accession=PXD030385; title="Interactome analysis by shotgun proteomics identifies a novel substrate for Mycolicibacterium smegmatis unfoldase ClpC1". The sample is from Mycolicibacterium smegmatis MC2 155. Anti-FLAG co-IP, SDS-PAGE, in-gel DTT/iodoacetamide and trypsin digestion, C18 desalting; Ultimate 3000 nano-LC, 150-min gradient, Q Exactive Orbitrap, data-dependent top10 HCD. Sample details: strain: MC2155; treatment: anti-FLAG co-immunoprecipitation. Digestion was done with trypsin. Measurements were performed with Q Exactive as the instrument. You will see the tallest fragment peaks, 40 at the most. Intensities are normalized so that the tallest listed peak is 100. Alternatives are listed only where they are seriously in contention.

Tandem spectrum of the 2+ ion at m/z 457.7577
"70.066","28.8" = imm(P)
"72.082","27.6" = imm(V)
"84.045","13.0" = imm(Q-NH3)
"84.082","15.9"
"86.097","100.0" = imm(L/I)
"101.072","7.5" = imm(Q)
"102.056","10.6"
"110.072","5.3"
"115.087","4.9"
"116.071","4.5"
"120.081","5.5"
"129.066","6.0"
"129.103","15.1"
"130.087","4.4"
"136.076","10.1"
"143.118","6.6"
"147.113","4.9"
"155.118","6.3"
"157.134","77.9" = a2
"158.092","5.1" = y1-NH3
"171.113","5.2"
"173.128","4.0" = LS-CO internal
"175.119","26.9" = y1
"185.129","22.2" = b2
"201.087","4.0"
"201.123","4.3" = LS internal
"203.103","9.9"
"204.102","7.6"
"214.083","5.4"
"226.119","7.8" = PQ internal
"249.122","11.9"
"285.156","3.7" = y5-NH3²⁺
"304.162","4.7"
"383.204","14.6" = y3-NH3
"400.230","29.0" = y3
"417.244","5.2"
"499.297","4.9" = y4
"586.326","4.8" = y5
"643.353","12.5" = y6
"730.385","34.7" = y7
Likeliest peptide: ALSGSVPQR [confident]
Molecular formula: C38H67N13O13
Calculated monoisotopic mass: 913.4981 Da
Intensity explained: 74%
Cleavages seen: 6 of 8
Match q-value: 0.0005
From protein: 6-phosphogluconate dehydrogenase, decarboxylating (gnd, A0QYE7)
Location: 299-307
Species: Mycolicibacterium smegmatis
Order not shown by the fragments: A1-L2, P7-Q8